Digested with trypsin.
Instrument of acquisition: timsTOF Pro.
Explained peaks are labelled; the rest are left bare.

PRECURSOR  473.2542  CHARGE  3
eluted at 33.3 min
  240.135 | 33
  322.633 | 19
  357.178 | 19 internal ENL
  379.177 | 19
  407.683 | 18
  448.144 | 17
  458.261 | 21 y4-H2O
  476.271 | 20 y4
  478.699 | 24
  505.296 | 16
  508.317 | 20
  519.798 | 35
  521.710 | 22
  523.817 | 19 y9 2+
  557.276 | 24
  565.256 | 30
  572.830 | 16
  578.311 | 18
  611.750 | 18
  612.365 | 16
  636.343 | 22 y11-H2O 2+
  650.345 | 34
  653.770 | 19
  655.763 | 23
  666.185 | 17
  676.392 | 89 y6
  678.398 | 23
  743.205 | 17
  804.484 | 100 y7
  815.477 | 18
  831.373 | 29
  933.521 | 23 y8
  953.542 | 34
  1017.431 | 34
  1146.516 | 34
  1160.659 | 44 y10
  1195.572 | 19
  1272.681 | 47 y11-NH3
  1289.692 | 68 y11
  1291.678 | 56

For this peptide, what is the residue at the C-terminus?
Lysine (K)

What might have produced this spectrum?
GAENLEKSLESLK
Conf.: 99%

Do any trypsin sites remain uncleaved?
No cut occurred after K7, so the count is 1.

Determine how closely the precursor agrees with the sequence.
Computed m/z 473.2560, giving -3.7 ppm error.

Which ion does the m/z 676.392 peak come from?
m/z 676.392: y6, the last 6 residues (SLESLK), charge 1+.

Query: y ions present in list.
y4, y6, y7, y8, y9, y10 and y11.